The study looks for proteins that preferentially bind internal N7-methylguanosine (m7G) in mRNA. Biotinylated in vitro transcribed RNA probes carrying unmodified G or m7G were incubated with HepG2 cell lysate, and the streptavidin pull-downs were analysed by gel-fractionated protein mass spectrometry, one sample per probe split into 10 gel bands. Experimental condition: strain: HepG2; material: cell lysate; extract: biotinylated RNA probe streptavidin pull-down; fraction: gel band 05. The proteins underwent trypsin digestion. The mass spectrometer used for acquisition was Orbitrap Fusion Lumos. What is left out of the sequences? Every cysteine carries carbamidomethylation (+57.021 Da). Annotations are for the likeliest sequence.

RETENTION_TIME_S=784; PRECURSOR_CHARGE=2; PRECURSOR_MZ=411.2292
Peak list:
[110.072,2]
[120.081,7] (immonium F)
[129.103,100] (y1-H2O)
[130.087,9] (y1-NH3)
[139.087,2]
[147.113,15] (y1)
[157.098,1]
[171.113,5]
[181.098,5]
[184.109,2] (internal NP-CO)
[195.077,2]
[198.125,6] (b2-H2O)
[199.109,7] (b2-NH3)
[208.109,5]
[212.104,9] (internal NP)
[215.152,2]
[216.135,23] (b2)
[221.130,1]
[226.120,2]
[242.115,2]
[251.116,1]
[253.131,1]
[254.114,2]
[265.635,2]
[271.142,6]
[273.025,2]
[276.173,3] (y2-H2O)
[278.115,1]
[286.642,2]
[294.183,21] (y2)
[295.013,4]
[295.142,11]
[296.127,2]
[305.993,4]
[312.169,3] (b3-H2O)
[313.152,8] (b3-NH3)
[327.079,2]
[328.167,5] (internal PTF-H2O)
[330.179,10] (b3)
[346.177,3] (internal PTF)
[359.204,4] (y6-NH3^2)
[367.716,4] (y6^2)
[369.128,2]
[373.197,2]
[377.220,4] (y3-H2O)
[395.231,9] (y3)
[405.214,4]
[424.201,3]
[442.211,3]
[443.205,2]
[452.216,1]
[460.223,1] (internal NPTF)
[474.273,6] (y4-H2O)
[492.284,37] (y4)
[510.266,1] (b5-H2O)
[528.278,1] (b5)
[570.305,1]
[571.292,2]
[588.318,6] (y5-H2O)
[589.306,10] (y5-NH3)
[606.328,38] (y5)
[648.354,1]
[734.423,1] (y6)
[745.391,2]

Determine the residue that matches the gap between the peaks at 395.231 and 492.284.
Delta = 97.053; match: proline (P) (residue mass 97.053).

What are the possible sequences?
SKNPTFK
Reliability: high, 99%

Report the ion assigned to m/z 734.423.
m/z 734.423 is assigned as y6, that is, the last 6 residues (KNPTFK), charge 1+.